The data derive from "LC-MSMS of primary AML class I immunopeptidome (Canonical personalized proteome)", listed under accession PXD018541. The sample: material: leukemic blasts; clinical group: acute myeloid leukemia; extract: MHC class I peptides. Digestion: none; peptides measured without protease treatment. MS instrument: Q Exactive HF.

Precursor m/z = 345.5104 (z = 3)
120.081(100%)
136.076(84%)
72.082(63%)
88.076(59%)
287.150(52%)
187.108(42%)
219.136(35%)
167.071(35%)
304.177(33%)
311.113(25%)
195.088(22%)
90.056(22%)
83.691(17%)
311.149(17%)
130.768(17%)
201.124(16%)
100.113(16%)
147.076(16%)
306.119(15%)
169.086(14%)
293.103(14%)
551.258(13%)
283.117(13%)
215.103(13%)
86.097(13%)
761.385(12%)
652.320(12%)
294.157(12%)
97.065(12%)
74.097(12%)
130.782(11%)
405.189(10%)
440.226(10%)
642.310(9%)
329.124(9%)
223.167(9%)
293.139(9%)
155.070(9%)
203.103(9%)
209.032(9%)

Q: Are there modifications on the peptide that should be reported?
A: No, none to report.

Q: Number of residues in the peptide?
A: Residue count: 9.

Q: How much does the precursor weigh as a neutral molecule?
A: Applying (m/z − 1.00728) × 3 yields 1033.509 Da.

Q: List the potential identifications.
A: FRYQGHVGA
Confidence: 0.99

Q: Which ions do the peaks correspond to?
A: 120.081 (imm(F)); 136.076 (imm(Y)); 72.082 (imm(V)); 287.150 (b2-NH3); 304.177 (b2); 195.088 (internal GH); 90.056 (y1); 147.076 (y2); 551.258 (y6-NH3); 652.320 (b5); 294.157 (internal GHV); 440.226 (y5)

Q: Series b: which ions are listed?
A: b2 and b5.

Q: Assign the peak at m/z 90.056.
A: The annotation at m/z 90.056 is y1, which stands for the last residue (A), charge 1+.

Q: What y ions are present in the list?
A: y1, y2 and y5.

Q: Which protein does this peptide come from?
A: Proteasome subunit beta type-10 (PSMB10, P40306), residues 127 to 135.